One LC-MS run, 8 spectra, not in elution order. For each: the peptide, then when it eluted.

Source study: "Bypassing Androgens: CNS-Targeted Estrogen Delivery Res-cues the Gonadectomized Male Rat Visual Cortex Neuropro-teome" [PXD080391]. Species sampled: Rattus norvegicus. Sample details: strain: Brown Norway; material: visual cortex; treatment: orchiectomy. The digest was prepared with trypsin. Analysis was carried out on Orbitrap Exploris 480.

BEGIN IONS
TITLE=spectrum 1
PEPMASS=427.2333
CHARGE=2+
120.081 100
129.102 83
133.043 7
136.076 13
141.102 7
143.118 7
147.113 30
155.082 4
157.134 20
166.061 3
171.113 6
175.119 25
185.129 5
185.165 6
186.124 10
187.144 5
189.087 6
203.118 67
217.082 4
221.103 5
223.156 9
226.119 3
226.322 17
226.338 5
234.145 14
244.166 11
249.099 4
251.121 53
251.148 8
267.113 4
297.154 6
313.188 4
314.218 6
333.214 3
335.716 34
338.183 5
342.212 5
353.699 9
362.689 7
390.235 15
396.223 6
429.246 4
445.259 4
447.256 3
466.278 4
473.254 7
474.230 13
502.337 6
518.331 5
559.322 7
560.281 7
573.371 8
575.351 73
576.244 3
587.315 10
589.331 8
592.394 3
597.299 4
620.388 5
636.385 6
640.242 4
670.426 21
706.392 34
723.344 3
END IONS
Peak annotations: 147.113 (y1 +K); 234.145 (y2 +S); 333.214 (y3 +V); 390.235 (y4 +G); 518.331 (y5 +K); 575.351 (y6 +G); 706.392 (y7 +M); 353.699 (y7^2); 129.102 (y1-H2O); 251.121 (a2); 342.212 (internal GKGV); 120.081 (F immonium)
Best candidate: FMGKGVSK [99%]
Recorded at 16.3 min

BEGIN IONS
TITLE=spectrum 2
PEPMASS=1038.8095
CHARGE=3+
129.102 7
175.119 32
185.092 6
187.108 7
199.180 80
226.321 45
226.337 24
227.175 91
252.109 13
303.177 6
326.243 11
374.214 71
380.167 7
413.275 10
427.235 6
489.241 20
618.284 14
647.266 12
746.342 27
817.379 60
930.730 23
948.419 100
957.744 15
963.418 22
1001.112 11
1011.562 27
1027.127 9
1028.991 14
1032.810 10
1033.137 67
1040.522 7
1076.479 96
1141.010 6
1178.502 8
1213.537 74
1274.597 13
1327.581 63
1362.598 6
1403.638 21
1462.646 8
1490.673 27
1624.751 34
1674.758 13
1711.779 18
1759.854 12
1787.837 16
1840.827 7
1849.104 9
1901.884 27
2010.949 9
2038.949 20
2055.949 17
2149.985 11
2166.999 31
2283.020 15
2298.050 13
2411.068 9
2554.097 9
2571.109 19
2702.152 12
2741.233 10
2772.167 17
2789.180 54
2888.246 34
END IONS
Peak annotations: 175.119 (y1 +R); 303.177 (y2 +Q); 374.214 (y3 +A); 489.241 (y4 +D); 618.284 (y5 +E); 746.342 (y6 +Q); 817.379 (y7 +A); 948.419 (y8 +M); 1076.479 (y9 +Q); 1213.537 (y10 +H); 1327.581 (y11 +N); 1624.751 (y14 +PSI); 1711.779 (y15 +S); 1840.827 (y16 +E); 2283.020 (y20); 2411.068 (y21 +Q); 2571.109 (y22 +C[+57.0215]); 2702.152 (y23 +M); 2789.180 (y24 +S); 2888.246 (y25 +V); 963.418 (y25^3); 1001.112 (y26^3 +L); 227.175 (b2 +LL); 326.243 (b3 +V); 413.275 (b4 +S); 1274.597 (b11); 1403.638 (b12 +E); 1490.673 (b13 +S); 1674.758 (b15 +PS); 1787.837 (b16 +I); 1901.884 (b17 +N); 2038.949 (b18 +H); 2166.999 (b19 +Q); 2298.050 (b20 +M); 2554.097 (y22-NH3); 2772.167 (y24-NH3); 2149.985 (b19-NH3); 1141.010 (b20-NH3^2); 1362.598 (b24-NH3^2); 199.180 (a2); 1759.854 (a16); 2010.949 (a18); 1032.810 (precursor-H2O^3); 1033.137 (precursor-NH3^3); 185.092 (internal SP); 187.108 (internal VS); 252.109 (internal NH); 380.167 (internal NHQ)
Best candidate: LLVSMC[+57.0215]QGNRDESPSINHQMAQEDAQR [99%]
Recorded at 49.8 min

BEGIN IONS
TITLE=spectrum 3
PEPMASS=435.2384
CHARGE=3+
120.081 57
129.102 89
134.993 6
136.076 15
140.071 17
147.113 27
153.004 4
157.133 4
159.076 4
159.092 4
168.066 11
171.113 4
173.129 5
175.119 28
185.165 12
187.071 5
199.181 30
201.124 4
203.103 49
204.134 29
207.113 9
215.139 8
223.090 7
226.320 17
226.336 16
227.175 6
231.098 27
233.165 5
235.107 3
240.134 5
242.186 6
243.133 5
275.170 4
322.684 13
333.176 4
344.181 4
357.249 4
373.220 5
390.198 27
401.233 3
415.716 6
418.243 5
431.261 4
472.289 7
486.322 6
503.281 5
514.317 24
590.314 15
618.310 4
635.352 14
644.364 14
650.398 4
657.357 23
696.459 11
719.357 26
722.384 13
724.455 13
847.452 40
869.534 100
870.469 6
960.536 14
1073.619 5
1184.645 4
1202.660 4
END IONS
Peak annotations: 147.113 (y1 +K); 204.134 (y2 +G); 333.176 (y3 +E); 390.198 (y4 +G); 503.281 (y5 +I); 590.314 (y6 +S); 719.357 (y7 +E); 847.452 (y8 +K); 960.536 (y9 +L); 1073.619 (y10 +L); 1202.660 (y11 +E); 231.098 (b2 +TE); 344.181 (b3 +L); 129.102 (y1-H2O); 415.716 (y8-NH3^2); 1184.645 (y11-H2O); 203.103 (a2)
Best candidate: TELLKESIGEGK [90%]
Recorded at 37.9 min

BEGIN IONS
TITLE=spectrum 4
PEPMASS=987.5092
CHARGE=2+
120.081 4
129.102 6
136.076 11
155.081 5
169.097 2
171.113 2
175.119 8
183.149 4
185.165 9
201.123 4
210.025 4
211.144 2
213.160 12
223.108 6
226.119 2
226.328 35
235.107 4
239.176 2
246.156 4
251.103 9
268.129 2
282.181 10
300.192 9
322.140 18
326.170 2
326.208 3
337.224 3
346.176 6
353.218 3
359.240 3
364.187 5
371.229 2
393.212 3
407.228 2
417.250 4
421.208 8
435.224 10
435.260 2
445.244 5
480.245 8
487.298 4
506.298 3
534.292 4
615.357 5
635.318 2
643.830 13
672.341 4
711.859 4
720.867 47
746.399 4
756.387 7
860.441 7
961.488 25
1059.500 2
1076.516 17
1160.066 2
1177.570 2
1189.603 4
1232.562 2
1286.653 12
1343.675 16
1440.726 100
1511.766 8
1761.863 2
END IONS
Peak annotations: 175.119 (y1 +R); 246.156 (y2 +A); 359.240 (y3 +L); 487.298 (y4 +Q); 615.357 (y5 +Q); 746.399 (y6 +M); 860.441 (y7 +N); 961.488 (y8 +T); 1076.516 (y9 +D); 1189.603 (y10 +L); 1286.653 (y11 +P); 643.830 (y11^2); 1343.675 (y12 +G); 672.341 (y12^2); 1440.726 (y13 +P); 720.867 (y13^2); 1511.766 (y14 +A); 756.387 (y14^2); 1761.863 (y16 +SY); 213.160 (b2 +VL); 300.192 (b3 +S); 534.292 (b5 +YA); 635.318 (y11-NH3^2); 711.859 (y13-H2O^2); 282.181 (b3-H2O); 445.244 (b4-H2O); 185.165 (a2); 506.298 (a5); 155.081 (internal PG); 169.097 (internal AP); 183.149 (internal PL-CO); 201.123 (internal LS); 211.144 (internal PL); 223.108 (internal SY-CO); 226.119 (internal APG); 235.107 (internal YA); 251.103 (internal SY); 322.140 (internal SYA); 326.170 (internal PLD); 346.176 (internal LSY-H2O); 364.187 (internal LSY); 435.224 (internal LSYA); 480.245 (internal PGPLD); 136.076 (Y immonium)
Best candidate: VLSYAPGPLDTNMQQLAR [99%]
Recorded at 72.7 min

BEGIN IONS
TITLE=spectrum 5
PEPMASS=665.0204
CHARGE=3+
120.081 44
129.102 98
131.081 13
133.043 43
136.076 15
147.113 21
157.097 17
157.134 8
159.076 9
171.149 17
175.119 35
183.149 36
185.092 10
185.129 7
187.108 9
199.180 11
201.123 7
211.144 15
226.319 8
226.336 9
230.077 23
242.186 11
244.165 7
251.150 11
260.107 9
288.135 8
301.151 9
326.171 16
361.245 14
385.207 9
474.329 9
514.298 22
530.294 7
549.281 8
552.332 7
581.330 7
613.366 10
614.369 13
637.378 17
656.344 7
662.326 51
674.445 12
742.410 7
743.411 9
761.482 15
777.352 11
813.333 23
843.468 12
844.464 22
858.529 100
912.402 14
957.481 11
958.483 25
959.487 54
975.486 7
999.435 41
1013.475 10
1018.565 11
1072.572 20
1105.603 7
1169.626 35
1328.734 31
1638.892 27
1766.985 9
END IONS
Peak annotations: 147.113 (y1 +K); 361.245 (y3 +TL); 474.329 (y4 +I); 674.445 (y6 +SI); 761.482 (y7 +S); 858.529 (y8 +P); 1018.565 (y9 +C[+57.0215]); 1105.603 (y10 +S); 242.186 (b2 +LK); 975.486 (b9); 129.102 (y1-H2O); 385.207 (b7-H2O^2); 957.481 (b9-H2O); 133.043 (C(cam) immonium)
Best candidate: LKLQGSC[+57.0215]TSC[+57.0215]PSSIITLK [99%]
Probable second peptide in the scan: GTPLDTEVPLER/2 at m/z 663.85, with 159.076 (b2); 175.119 (y1); 514.298 (y4); 613.366 (y5); 742.410 (y6); 958.483 (y8)
Recorded at 56.9 min

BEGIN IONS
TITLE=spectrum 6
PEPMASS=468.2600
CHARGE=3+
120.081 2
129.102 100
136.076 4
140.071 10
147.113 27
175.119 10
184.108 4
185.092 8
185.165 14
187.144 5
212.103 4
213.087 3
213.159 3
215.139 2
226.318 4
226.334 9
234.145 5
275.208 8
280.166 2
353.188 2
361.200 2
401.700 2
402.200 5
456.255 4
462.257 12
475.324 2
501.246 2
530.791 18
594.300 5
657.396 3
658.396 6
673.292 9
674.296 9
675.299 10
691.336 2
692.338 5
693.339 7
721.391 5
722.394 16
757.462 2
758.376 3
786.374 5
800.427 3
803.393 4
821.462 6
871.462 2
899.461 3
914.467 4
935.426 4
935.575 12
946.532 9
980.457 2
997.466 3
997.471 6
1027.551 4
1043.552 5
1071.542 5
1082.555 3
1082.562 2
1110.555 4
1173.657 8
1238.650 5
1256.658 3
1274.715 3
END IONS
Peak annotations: 147.113 (y1 +K); 275.208 (y2 +K); 475.324 (y4 +SI); 946.532 (y8); 530.791 (y9^2 +N); 1173.657 (y10 +L); 1274.715 (y11 +T); 1256.658 (b11); 129.102 (y1-H2O); 1043.552 (y9-NH3); 212.103 (b2-H2O); 213.087 (b2-NH3); 997.471 (b9-H2O); 1110.555 (b10-H2O); 1238.650 (b11-H2O); 462.257 (precursor-H2O^3)
Best candidate: QTLNARDESIKK [99%]
Recorded at 18.7 min

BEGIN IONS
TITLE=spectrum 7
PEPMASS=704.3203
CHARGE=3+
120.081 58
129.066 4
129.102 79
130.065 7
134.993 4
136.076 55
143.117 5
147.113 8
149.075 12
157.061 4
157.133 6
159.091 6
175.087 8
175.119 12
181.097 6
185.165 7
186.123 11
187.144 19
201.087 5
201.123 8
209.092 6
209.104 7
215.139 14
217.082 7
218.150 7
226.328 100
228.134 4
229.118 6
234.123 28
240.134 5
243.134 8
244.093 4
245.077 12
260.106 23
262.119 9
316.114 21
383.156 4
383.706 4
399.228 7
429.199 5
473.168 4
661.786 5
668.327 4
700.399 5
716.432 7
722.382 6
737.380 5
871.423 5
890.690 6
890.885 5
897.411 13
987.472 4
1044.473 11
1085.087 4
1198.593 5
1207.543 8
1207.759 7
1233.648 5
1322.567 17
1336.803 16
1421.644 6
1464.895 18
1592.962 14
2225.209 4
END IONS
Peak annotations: 147.113 (y1 +K); 218.150 (y2 +A); 737.380 (y6); 897.411 (y7 +C[+57.0215]); 1044.473 (y8 +F); 1207.543 (y9 +Y); 1322.567 (y10 +D); 661.786 (y10^2); 1421.644 (y11 +V); 262.119 (b2 +NF); 129.102 (y1-H2O); 201.123 (y2-NH3); 234.123 (a2); 316.114 (internal DEA); 429.199 (internal DEAL); 120.081 (F immonium); 136.076 (Y immonium)
Best candidate: NFDEALVDYFC[+57.0215]DEFKAK [99%]
Recorded at 96.2 min

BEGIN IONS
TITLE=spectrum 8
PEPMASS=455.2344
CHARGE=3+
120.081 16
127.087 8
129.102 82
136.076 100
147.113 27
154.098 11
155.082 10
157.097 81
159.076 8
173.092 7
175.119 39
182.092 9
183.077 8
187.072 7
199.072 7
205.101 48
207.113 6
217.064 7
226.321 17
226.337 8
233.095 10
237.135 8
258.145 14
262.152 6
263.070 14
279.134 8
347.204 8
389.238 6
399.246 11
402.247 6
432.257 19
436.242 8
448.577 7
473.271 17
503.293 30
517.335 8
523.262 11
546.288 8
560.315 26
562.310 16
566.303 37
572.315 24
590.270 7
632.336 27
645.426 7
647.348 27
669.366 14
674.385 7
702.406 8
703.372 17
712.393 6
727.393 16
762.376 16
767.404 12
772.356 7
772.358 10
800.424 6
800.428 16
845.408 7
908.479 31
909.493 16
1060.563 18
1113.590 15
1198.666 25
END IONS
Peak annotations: 147.113 (y1 +K); 389.238 (y3 +LE); 517.335 (y4 +K); 645.426 (y5 +K); 473.271 (y8^2 +GNE); 1060.563 (y9 +D); 566.303 (y10^2 +A); 233.095 (b2 +TM); 129.102 (y1-H2O); 258.145 (y2-H2O); 436.242 (y7-NH3^2); 1113.590 (y10-H2O); 205.101 (a2)
Best candidate: TMADGNEKKLEK [99%]
Probable second peptide in the scan: YNRKPAETNLR/3 at m/z 454.58, with 175.119 (y1); 402.247 (y3); 503.293 (y4); 562.310 (b4); 632.336 (y5); 703.372 (y6); 800.424 (y7); 1198.666 (y10)
Recorded at 16.7 min